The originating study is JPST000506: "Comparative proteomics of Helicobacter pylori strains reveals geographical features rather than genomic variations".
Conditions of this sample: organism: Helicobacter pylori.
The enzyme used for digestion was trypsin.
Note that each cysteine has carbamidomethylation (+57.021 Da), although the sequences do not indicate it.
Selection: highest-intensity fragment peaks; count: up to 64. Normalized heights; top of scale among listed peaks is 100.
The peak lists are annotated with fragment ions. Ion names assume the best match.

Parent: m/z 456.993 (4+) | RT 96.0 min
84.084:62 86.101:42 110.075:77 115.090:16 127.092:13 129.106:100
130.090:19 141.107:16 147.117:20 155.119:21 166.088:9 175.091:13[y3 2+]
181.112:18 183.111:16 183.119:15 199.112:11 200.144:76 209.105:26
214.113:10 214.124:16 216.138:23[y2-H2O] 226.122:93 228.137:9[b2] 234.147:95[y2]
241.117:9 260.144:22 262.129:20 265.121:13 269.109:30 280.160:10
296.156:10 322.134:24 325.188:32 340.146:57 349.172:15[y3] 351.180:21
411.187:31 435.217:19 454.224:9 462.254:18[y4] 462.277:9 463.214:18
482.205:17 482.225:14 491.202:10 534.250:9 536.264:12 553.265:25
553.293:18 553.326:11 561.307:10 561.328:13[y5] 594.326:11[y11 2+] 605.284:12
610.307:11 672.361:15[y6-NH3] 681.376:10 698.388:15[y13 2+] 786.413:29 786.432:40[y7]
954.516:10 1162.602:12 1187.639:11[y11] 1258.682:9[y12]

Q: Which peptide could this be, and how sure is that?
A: NIAMHAAAMKPQVLDSK (confidence 99%)

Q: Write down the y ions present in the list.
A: y2, y3, y4, y5, y7, y11, y12 and y13.

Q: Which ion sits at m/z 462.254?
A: m/z 462.254, ion y4, the last 4 residues (LDSK), charge 1+.